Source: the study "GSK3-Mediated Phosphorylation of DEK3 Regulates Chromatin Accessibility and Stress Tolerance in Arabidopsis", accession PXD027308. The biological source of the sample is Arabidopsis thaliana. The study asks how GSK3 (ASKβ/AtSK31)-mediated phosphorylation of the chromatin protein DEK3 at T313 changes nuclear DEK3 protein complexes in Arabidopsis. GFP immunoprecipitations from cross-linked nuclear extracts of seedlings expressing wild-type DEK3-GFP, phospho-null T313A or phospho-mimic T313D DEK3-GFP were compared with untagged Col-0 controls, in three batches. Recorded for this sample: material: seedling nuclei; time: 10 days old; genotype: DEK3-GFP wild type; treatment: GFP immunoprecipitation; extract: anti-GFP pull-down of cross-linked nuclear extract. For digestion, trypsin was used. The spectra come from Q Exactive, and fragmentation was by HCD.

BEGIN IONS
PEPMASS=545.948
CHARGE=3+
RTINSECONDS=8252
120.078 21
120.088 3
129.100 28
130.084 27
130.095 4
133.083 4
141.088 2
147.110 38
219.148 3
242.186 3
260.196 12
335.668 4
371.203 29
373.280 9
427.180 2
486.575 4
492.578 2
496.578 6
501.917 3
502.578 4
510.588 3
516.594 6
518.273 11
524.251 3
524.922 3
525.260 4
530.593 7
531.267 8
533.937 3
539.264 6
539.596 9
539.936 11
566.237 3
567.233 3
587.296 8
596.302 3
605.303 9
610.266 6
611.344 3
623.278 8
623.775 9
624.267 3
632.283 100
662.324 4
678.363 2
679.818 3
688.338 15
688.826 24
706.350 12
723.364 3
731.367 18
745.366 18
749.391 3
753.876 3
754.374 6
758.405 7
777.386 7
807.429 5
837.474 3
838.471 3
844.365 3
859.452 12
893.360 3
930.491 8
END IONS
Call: RVDFSTATFTDILK with a sodium ion in place of a proton (+21.982 Da); the site is not settled 0.90
Observed mass: 1634.822 Da
Ion assignments: y(1) = 147.110, y(2) = 260.196, y(3) = 373.280, y(6) = 758.405, y(7) = 859.452, y(8) = 930.491, b(3) = 371.203, b(4) = 518.273, b(5) = 605.303, b(6) = 706.350, b(7) = 777.386, b(11)++ = 632.283, b(12)++ = 688.826, b(13)++ = 745.366, y(1)-NH3 = 130.084, y(2)-H2O = 242.186, y(13)-H2O++ = 731.367, b(2)-NH3++ = 120.078, b(5)-H2O = 587.296, b(6)-H2O = 688.338, b(11)-H2O++ = 623.278, b(11)-NH3++ = 623.775, b(12)-H2O++ = 679.818, a(7) = 749.391